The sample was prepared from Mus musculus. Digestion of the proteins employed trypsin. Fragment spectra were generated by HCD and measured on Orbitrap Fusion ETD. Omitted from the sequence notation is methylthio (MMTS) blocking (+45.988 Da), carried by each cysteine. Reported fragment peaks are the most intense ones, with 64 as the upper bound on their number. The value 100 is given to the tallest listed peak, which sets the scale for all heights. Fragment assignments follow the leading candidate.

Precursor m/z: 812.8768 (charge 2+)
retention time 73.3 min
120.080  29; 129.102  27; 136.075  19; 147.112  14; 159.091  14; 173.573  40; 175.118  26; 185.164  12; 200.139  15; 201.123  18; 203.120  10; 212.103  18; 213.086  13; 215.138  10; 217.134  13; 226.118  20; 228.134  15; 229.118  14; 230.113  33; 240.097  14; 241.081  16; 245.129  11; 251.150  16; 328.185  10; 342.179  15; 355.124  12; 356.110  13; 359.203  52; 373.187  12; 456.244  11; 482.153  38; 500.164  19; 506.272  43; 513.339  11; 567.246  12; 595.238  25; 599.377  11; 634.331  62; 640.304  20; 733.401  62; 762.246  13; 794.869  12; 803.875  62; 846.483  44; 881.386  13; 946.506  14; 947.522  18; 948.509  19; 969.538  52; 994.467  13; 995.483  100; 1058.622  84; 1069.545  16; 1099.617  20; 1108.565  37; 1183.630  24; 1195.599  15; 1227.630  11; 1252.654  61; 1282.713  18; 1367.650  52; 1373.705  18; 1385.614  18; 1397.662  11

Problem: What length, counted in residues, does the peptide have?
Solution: 14 residues.

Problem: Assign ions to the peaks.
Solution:
  175.118 y1
  359.203 y3
  506.272 y4
  634.331 y5
  733.401 y6
  846.483 y7
  995.483 y8
  1108.565 y9
  1195.599 y10
  1367.650 y12
  342.179 y3-NH3
  240.097 b2-H2O
  241.081 b2-NH3
  355.124 b3-H2O
  356.110 b3-NH3
  500.164 b5-NH3
  762.246 b7-NH3
  230.113 a2
  803.875 p-H2O++
  200.139 int. VQ-CO
  201.123 int. SL
  217.134 int. FP-CO
  228.134 int. VQ
  245.129 int. FP
  373.187 int. QFP
  120.080 imm. F

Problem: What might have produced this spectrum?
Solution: QEDGSLCLVQFPSR
Chance of being right: 99%

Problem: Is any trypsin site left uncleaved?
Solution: No, none.

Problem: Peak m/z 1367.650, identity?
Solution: mz=1367.650; ion=y12; description=the last 12 residues (DGSLCLVQFPSR), charge 1+

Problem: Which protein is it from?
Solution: Signal recognition particle 19 kDa protein (Srp19, Q9D7A6), residues 88 to 101; number of other genes with the same peptide: 1.